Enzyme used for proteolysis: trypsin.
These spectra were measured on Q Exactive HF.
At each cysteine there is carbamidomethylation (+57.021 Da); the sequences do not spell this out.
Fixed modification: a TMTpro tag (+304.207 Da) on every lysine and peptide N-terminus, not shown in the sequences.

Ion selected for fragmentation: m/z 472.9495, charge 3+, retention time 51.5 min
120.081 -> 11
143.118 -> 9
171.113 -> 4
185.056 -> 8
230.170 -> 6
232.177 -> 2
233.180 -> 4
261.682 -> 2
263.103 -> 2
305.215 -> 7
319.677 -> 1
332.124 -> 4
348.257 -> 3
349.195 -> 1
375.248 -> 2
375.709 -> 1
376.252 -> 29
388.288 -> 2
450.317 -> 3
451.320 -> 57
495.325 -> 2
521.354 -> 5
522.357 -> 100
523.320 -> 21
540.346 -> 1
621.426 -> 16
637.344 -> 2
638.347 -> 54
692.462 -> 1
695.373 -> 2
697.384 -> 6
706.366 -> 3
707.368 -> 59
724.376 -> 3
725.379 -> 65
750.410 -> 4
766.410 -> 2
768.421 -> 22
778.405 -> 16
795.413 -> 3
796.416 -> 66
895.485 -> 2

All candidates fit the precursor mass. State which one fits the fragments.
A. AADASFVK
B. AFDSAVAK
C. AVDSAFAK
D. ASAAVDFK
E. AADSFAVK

B - AFDSAVAK. Matched b and y ions per candidate: 2 for A, 11 for B, 5 for C, 2 for D and 4 for E.

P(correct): 0.99
Interpreted peaks: 120.081 [imm. F] | 143.118 [int(AV-28)] | 171.113 [int(AV)] | 261.682 [y2^2] | 263.103 [int(FD)] | 305.215 [tag ion] | 348.257 [a1] | 376.252 [b1] | 451.320 [y1] | 495.325 [a2] | 522.357 [y2] | 523.320 [b2] | 621.426 [y3] | 638.347 [b3] | 692.462 [y4] | 697.384 [a4] | 707.368 [b4-18] | 725.379 [b4] | 768.421 [a5] | 778.405 [b5-18] | 796.416 [b5] | 895.485 [b6]